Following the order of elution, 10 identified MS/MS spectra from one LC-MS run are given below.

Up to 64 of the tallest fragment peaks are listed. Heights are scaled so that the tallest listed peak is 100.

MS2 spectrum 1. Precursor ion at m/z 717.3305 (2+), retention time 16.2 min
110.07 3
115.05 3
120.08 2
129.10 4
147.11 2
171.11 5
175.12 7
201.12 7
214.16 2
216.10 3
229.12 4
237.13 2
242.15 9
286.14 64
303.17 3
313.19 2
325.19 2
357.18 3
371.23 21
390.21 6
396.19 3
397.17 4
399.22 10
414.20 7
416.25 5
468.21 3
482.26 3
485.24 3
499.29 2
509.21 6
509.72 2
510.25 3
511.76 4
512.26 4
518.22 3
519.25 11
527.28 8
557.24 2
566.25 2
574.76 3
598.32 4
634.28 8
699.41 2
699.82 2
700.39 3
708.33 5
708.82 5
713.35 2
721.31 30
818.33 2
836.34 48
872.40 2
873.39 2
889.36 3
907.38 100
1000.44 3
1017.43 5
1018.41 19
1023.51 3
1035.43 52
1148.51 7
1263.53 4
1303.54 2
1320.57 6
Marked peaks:
mz,ion
175.12,y1+ +R
303.17,y2+ +Q
390.21,y3+ +S
519.25,y4+ +E
634.28,y5+ +D
721.31,y6+ +S
836.34,y7+ +D
907.38,y8+ +A
1035.43,y9+ +Q
518.22,y9++
1148.51,y10+ +L
574.76,y10++
1263.53,y11+ +D
1320.57,y12+ +G
171.11,b2+ +LG
286.14,b3+ +D
399.22,b4+ +L
527.28,b5+ +Q
598.32,b6+ +A
713.35,b7+ +D
818.33,y7-H2O+
889.36,y8-H2O+
1017.43,y9-H2O+
1018.41,y9-NH3+
509.21,y9-H2O++
566.25,y10-NH3++
1303.54,y12-NH3+
510.25,b5-NH3+
371.23,a4+
499.29,a5+
708.33,precursor-H2O++
708.82,precursor-NH3++
201.12,int. DL-CO
214.16,int. LQ-CO
216.10,int. SQ
229.12,int. DL
242.15,int. LQ
313.19,int. LQA
357.18,int. DLQ
414.20,int. GDLQ
Best hit: LGDLQADSDESQR
Est. probability: 99%
Chemical formula: C56H92N18O26 | Backbone bonds with an ion: 12 of 12 | Protein: Unconventional myosin-XVIIIa (Myo18a, Q9JMH9)

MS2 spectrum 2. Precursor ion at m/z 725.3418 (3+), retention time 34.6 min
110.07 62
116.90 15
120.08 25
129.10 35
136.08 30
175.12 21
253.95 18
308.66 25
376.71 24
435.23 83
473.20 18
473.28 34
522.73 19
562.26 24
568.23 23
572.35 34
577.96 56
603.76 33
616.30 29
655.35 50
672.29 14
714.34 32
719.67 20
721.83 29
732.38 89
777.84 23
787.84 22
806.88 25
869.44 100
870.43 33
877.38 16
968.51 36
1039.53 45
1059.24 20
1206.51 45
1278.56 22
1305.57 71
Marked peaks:
mz,ion
175.12,y1+ +R
473.28,y5+
572.35,y6+ +V
732.38,y7+ +C[+57.0215]
869.44,y8+ +H
435.23,y8++
968.51,y9+ +V
1039.53,y10+ +A
806.88,y15++
562.26,b4+
568.23,b9++
1206.51,b10+ +A
603.76,b10++
1305.57,b11+ +V
721.83,b12++ +H
719.67,precursor-NH3+++
110.07,imm. H
120.08,imm. F
Best hit: FREEPGC[+57.0215]C[+57.0215]VAVHC[+57.0215]VAGLGR
Est. probability: 90%
Chemical formula: C90H144N30O27S3 | Backbone bonds with an ion: 8 of 18 | Protein: Protein tyrosine phosphatase type IVA 2 (Ptp4a2, O70274)

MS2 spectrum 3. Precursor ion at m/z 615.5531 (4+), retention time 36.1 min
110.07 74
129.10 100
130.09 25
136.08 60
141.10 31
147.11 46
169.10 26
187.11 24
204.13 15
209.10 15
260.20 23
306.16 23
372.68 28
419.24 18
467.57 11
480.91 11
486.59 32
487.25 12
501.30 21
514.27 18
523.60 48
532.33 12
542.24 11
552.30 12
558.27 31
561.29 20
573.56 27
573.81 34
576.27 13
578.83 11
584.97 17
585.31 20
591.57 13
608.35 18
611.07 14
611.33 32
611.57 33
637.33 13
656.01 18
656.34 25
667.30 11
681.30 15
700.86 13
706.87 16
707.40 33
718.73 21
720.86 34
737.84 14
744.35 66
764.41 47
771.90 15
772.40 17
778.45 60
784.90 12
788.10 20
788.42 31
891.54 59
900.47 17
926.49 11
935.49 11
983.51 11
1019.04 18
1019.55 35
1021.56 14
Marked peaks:
mz,ion
147.11,y1+ +K
204.13,y2+ +G
744.35,b7+
372.68,b7++
542.24,b10++ +HSD
737.84,b13++ +MFL
129.10,y1-H2O+
130.09,y1-NH3+
187.11,a2+
110.07,imm. H
Best hit: DVDKGTQHSDMFLLKPAEGGEGK
Est. probability: 90%
Chemical formula: C105H167N29O37S | Backbone bonds with an ion: 5 of 22 | Protein: Kelch domain-containing protein 4 (Klhdc4, Q921I2)

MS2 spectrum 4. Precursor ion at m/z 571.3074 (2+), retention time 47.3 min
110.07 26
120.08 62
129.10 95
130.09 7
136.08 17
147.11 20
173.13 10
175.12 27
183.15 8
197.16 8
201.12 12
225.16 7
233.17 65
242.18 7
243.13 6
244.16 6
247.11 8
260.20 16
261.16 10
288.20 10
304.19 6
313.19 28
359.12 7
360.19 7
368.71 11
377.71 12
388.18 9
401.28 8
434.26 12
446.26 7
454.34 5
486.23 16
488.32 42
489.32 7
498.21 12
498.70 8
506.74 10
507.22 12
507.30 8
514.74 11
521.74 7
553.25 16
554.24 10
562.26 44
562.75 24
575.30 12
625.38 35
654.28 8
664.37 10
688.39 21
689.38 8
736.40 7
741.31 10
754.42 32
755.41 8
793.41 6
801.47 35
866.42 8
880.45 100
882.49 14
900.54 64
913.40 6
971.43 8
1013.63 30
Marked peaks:
mz,ion
175.12,y1+ +R
288.20,y2+ +L
401.28,y3+ +I
488.32,y4+ +S
625.38,y5+ +H
313.19,y5++
754.42,y6+ +E
377.71,y6++
434.26,y7++ +I
388.18,b3+ +[-17.0265]-QYI
654.28,b5+ +EH
741.31,b6+ +S
304.19,y5-H2O++
736.40,y6-H2O+
368.71,y6-H2O++
247.11,a2+
360.19,a3+
110.07,imm. H
136.08,imm. Y
Best hit: [-17.0265]-QYIEHSILR
Est. probability: 99%
Chemical formula: C52H80N14O15 | Backbone bonds with an ion: 7 of 8 | Protein: Sterile alpha motif domain-containing protein 9-like (Samd9l, Q69Z37)

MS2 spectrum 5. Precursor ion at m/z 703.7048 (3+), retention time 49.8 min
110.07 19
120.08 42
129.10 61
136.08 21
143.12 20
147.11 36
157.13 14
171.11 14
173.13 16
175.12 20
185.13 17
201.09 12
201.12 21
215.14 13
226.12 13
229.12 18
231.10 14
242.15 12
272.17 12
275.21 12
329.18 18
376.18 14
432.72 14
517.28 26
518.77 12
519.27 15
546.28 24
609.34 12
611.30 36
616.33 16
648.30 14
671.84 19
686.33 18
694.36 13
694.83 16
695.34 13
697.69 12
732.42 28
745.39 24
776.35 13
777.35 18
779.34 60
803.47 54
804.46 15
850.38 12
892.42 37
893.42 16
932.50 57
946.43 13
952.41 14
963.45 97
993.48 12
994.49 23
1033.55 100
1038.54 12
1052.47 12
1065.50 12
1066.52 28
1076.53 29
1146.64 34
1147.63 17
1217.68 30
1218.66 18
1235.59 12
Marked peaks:
mz,ion
147.11,y1+ +K
275.21,y2+ +K
732.42,y6+
803.47,y7+ +A
932.50,y8+ +E
1033.55,y9+ +T
517.28,y9++
1146.64,y10+ +L
1217.68,y11+ +A
609.34,y11++
648.30,b5+
779.34,b6+ +M
892.42,b7+ +I
963.45,b8+ +A
1076.53,b9+ +L
129.10,y1-H2O+
946.43,b8-NH3+
697.69,precursor-H2O+++
157.13,int. IA-CO
185.13,int. IA
201.09,int. EA
215.14,int. LT
231.10,int. TE
120.08,imm. F
Best hit: FDKEQMIALTEANETLKK
Est. probability: 99%
Chemical formula: C92H153N23O31S | Backbone bonds with an ion: 10 of 17 | Protein: Golgin subfamily A member 3 (Golga3, P55937)

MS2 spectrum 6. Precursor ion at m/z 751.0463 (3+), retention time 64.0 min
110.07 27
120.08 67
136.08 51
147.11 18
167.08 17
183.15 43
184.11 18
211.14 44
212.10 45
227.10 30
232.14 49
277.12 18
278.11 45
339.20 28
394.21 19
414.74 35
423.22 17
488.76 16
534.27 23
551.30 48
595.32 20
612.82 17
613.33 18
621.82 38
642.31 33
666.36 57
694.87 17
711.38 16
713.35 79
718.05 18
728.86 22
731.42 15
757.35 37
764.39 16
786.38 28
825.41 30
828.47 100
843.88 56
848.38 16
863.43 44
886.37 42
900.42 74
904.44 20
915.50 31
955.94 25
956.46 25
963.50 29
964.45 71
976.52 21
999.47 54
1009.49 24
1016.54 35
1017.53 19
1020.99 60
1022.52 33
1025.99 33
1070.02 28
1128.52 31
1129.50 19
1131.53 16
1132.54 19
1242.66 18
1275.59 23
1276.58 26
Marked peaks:
mz,ion
147.11,y1+ +K
731.42,y6+
828.47,y7+ +P
414.74,y7++
915.50,y8+ +S
1016.54,y9+ +T
621.82,y11++ +PE
212.10,b2+ +NP
825.41,b8+
1009.49,b10+ +PS
612.82,y11-H2O++
394.21,b4-H2O+
904.44,b9-H2O+
184.11,a2+
613.33,y11-H2O++ isotope
Best hit: NPSLLGQDPSPETSPPIC[+57.0215]TLK
Est. probability: 90%
Chemical formula: C97H159N25O34S | Backbone bonds with an ion: 8 of 20 | Protein: DENN domain-containing protein 2B (Dennd2b, Q924W7)
Apparently also in the isolation window: QHSVVPSQIFELEDGTSSYK, charge 3, m/z 751.04; its peaks: b5+ 551.30, y6+ 642.31, b9+ 976.52, y9+ 999.47

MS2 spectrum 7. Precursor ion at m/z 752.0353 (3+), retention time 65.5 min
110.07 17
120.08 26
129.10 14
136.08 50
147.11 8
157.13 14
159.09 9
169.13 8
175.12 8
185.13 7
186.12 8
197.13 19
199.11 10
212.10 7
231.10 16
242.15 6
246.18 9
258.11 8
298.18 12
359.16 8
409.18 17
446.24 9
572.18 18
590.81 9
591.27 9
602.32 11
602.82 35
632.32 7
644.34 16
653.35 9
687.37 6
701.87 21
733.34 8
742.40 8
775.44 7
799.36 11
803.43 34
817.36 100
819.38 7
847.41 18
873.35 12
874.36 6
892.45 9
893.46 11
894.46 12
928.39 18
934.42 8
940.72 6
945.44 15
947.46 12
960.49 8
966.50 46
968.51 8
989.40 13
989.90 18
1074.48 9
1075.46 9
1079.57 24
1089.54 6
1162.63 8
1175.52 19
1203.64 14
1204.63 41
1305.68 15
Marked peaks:
mz,ion
147.11,y1+ +K
246.18,y2+ +V
591.27,y5+ +DDD
817.36,y7+ +PE
409.18,y7++
1074.48,y9+ +EQ
1175.52,y10+ +T
803.43,b7+
966.50,b8+ +Y
1079.57,b9+ +I
590.81,b10++ +T
947.46,b16++
129.10,y1-H2O+
799.36,y7-H2O+
928.39,y8-NH3+
1162.63,b10-H2O+
231.10,int. TE
258.11,int. EQ
359.16,int. TEQ
572.18,int. PEDDD
120.08,imm. F
136.08,imm. Y
Best hit: KLEFDGLYITEQPEDDDVK
Est. probability: 99%
Chemical formula: C100H152N22O37 | Backbone bonds with an ion: 9 of 18 | Protein: Ryanodine receptor 1 (Ryr1, E9PZQ0)

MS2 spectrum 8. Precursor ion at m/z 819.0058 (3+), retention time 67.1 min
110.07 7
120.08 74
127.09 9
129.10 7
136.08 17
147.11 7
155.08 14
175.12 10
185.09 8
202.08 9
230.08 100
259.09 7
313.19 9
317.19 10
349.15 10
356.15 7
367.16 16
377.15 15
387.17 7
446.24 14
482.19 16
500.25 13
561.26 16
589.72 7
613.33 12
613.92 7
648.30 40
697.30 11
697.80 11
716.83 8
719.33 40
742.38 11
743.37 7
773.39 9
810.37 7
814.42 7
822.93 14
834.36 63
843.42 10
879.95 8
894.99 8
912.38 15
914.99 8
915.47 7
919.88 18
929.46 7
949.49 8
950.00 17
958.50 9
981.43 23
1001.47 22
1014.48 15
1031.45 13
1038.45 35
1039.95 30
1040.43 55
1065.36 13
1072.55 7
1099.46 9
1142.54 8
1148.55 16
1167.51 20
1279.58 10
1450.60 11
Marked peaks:
mz,ion
175.12,y1+ +R
317.19,y3+ +AA
446.24,y4+ +E
561.26,y5+ +D
648.30,y6+ +S
719.33,y7+ +A
834.36,y8+ +D
981.43,y9+ +F
1038.45,y10+ +G
1167.51,y11+ +E
697.30,y13++ +PE
1450.60,y14+ +G
1039.95,y20++
230.08,b2+ +DN
377.15,b3+ +F
202.08,a2+
349.15,a3+
127.09,int. PG-CO
155.08,int. PG
259.09,int. EE
356.15,int. PEE
367.16,int. PGPD
482.19,int. PGPDD
120.08,imm. F
697.80,y13++ isotope
Best hit: DNFPGPDDFGPEEGFDASDEAAR
Est. probability: 99%
Chemical formula: C105H143N27O42 | Backbone bonds with an ion: 14 of 22 | Protein: pre-mRNA 3' end processing protein WDR33 (Wdr33, Q8K4P0)

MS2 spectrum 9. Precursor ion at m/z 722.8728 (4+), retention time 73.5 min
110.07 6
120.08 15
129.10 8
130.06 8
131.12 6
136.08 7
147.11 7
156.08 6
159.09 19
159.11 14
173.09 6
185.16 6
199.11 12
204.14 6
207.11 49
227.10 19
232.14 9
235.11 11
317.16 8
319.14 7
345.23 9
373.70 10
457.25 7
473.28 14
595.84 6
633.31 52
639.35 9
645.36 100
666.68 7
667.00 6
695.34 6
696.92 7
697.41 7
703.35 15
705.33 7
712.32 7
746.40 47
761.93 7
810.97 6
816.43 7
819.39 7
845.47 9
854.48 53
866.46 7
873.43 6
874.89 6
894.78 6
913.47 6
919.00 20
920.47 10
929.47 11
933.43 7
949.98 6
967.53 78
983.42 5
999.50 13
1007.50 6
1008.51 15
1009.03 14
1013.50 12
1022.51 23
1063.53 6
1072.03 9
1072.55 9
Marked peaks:
mz,ion
232.14,y2+ +GR
345.23,y3+ +I
473.28,y4+ +Q
633.31,y5+ +C[+57.0215]
317.16,y5++
746.40,y6+ +L
373.70,y6++
845.47,y7+ +V
920.47,y24+++
929.47,b17++
1022.51,b18++ +W
1072.03,b19++ +V
1013.50,b18-H2O++
1063.53,b19-NH3++
173.09,a2+
110.07,imm. H
136.08,imm. Y
159.09,imm. W
Best hit: EAINILSHLPSHHYSTGWVLC[+57.0215]QIGR
Est. probability: 90%
Chemical formula: C129H198N38O36S | Backbone bonds with an ion: 8 of 24 | Protein: Cell division cycle protein 27 homolog (Cdc27, A2A6Q5)

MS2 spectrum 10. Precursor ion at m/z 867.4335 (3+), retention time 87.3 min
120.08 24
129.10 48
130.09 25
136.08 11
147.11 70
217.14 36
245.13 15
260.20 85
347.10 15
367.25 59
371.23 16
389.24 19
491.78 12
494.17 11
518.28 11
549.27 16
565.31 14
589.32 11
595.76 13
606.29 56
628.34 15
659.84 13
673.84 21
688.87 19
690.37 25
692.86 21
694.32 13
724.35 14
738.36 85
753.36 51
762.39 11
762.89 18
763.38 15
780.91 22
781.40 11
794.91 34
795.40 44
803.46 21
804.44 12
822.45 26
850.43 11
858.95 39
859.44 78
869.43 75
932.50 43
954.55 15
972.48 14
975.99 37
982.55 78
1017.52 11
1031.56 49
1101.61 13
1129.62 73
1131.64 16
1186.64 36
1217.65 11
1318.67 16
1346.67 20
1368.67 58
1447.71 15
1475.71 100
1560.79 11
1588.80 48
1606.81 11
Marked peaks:
mz,ion
147.11,y1+ +K
260.20,y2+ +L
389.24,y3+ +E
518.28,y4+ +E
589.32,y5+ +A
690.37,y6+ +T
803.46,y7+ +L
932.50,y8+ +E
1031.56,y9+ +V
1217.65,y11+ +SV
245.13,b2+ +MI
129.10,y1-H2O+
130.09,y1-NH3+
371.23,y3-H2O+
217.14,a2+
694.32,int. PASQYF
120.08,imm. F
136.08,imm. Y
Best hit: MIPASQYFSAGETSVVELTAEELK
Est. probability: 90%
Chemical formula: C115H182N26O40S | Backbone bonds with an ion: 11 of 23 | Protein: Mitochondrial 10-formyltetrahydrofolate dehydrogenase (Aldh1l2, Q8K009)

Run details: Sample species: Mus musculus. The sample: material: primary myoblasts; genotype: floxed control (Tnf flox); time: 2 days differentiation; extract: nuclear protein fraction. The peptides come from proteins digested with trypsin. Measured on Orbitrap Exploris 480 (HCD).